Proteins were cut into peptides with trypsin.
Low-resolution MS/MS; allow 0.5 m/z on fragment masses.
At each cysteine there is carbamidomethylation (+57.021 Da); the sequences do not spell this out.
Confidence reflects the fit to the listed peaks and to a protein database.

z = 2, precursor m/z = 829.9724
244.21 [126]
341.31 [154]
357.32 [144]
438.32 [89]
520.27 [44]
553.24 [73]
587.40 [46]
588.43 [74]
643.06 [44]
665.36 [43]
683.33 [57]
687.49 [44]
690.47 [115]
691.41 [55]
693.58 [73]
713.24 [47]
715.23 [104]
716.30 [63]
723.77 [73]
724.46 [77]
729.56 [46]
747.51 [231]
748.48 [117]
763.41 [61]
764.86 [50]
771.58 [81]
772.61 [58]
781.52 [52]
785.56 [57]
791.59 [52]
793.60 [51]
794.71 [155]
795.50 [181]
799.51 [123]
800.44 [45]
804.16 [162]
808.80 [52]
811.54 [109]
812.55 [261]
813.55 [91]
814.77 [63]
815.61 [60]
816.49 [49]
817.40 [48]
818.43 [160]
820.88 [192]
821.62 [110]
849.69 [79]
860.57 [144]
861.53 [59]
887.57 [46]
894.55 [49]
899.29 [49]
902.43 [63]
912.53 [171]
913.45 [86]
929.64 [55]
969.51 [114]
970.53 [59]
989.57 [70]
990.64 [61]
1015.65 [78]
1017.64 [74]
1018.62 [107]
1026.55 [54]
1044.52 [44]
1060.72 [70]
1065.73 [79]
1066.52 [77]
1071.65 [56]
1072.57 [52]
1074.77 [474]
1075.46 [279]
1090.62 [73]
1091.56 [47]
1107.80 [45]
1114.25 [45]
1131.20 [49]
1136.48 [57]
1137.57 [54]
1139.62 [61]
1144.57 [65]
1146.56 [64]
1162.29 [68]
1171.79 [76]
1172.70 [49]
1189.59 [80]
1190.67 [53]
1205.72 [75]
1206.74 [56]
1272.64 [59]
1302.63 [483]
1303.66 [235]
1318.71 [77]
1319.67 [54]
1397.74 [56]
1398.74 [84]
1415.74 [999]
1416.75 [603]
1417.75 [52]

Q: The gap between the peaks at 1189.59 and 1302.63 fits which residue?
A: The peaks are 113.04 apart, matching leucine or isoleucine (L/I) with residue mass 113.08.

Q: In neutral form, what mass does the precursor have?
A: 1657.930 Da, found by subtracting 1.00728 from the m/z and multiplying the difference by 2.

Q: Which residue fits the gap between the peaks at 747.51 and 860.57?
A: The two peaks differ by 113.06; this matches leucine or isoleucine (L/I), residue mass 113.08.

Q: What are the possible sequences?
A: {"VLQLDTEIGGYLIPK": "99%"}

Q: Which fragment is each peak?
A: 244.21 y2+ | 341.31 b3+ | 357.32 y3+ | 690.47 y6+ | 691.41 y6+ M+1 | 747.51 y7+ | 748.48 y7+ M+1 | 781.52 b7-H2O+ | 799.51 b7+ | 800.44 b7+ M+1 | 820.88 precursor-H2O++ | 860.57 y8+ | 861.53 y8+ M+1 | 894.55 b8-H2O+ | 912.53 b8+ | 913.45 b8+ M+1 | 969.51 b9+ | 970.53 b9+ M+1 | 989.57 y9+ | 1026.55 b10+ | 1090.62 y10+ | 1091.56 y10+ M+1 | 1189.59 b11+ | 1190.67 b11+ M+1 | 1205.72 y11+ | 1206.74 y11+ M+1 | 1302.63 b12+ | 1303.66 b12+ M+1 | 1318.71 y12+ | 1319.67 y12+ M+1 | 1397.74 b13-H2O+ | 1398.74 b13-NH3+ | 1415.74 b13+ | 1416.75 b13+ M+1

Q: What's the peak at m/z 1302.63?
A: m/z 1302.63: b12+, the first 12 residues (VLQLDTEIGGYL), charge 1+.

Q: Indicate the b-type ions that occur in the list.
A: b3, b7, b8, b9, b10, b11, b12 and b13.

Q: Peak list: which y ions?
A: y2, y3, y6, y7, y8, y9, y10, y11 and y12.